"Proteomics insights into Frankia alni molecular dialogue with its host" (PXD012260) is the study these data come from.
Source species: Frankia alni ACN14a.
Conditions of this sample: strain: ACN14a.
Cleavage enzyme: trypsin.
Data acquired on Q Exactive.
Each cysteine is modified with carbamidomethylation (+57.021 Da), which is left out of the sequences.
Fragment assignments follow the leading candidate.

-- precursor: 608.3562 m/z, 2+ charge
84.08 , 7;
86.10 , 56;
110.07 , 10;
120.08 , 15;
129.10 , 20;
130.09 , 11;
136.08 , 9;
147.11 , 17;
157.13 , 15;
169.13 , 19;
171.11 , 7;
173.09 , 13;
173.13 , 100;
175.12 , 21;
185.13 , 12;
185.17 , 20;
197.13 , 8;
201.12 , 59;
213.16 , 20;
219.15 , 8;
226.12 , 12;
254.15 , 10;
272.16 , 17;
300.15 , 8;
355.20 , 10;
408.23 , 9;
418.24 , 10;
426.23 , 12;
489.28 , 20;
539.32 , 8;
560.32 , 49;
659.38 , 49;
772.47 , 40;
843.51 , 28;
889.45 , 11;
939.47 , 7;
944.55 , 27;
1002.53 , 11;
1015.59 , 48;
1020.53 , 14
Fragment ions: y1 +R (175.12), y4 +AAT (418.24), y5 +A (489.28), y6 +A (560.32), y7 +V (659.38), y8 +L (772.47), y9 +A (843.51), y10 +T (944.55), y11 +A (1015.59), b2 +TV (201.12), b3 +A (272.16), b3-H2O (254.15), b4-H2O (355.20), b5-H2O (426.23), b6-H2O (539.32), a2 (173.13), int. AL-CO (157.13), int. VA (171.11), int. AT (173.09), int. AL (185.13), int. LV-CO (185.17), int. LV (213.16), imm(L/I) (86.10)
Assignment: TVATALVAAAATR
Assignment confidence: 99%
Not ruled out: nothing close
PTMs: none
Chemical formula: C52H94N16O17
Error: -0.4 ppm
Matched intensity: 77%
Backbone bonds with an ion: 9 of 12
Observed mass: 1214.698 Da